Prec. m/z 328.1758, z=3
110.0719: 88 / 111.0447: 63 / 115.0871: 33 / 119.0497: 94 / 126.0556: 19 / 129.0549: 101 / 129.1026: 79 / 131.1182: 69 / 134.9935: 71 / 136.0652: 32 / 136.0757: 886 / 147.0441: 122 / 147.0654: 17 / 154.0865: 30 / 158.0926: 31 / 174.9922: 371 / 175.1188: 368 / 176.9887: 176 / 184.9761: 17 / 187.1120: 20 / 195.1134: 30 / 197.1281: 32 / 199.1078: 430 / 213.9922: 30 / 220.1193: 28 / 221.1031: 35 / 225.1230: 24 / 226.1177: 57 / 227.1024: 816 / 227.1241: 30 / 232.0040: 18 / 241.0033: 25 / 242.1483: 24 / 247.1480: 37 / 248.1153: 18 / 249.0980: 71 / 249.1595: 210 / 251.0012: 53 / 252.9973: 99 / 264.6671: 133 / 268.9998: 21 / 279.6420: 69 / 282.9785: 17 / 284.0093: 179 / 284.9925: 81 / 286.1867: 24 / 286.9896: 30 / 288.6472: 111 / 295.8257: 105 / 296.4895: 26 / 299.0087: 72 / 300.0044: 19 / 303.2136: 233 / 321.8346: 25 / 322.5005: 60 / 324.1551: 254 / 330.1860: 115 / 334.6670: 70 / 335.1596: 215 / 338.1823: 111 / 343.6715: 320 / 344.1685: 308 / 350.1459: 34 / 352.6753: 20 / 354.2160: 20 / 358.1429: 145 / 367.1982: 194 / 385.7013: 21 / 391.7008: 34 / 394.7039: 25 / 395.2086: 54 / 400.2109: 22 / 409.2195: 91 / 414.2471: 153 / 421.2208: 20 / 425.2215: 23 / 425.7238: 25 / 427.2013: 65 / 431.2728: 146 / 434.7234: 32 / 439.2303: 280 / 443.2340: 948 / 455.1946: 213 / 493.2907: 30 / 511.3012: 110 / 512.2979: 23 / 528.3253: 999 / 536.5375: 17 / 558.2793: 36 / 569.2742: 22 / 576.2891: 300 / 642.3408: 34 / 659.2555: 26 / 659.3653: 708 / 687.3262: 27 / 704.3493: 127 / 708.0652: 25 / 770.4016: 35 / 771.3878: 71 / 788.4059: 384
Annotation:
m/z 158.09: y1-NH3
m/z 175.12: y1
m/z 195.11: b2
m/z 264.67: y4++
m/z 286.19: y2-NH3
m/z 295.83: y7+++
m/z 303.21: y2
m/z 322.50: precursor-NH3+++
m/z 324.16: b3
m/z 330.19: y5++
m/z 354.22: int(PQK)
m/z 358.14: int(PEM)
m/z 385.70: y6-H2O++
m/z 394.70: y6++
m/z 414.25: y3-NH3
m/z 427.20: a4
m/z 431.27: y3
m/z 434.72: y7-NH3++
m/z 443.23: y7++
m/z 455.19: b4
m/z 511.30: y4-NH3
m/z 528.33: y4
m/z 642.34: y5-NH3
m/z 659.37: y5
m/z 770.40: y6-H2O
m/z 771.39: y6-NH3
m/z 788.41: y6
Sequence: PPEMPQKR - 0.99
Modifications: none | Elemental formula: C42H71N13O12S | Calculated monoisotopic mass: 981.5066 Da | Precursor error: -1.0 ppm | Share of listed intensity explained: 42% | Cleavages seen: 7 of 7 | Protein: Forkhead box protein R2 (FOXR2, Q6PJQ5) | Location: 56-63 | Measured neutral mass: 981.506 Da | Stretches of unproven order: none

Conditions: Sample from Homo sapiens. For digestion, trypsin was used. How were the ions fragmented? By HCD.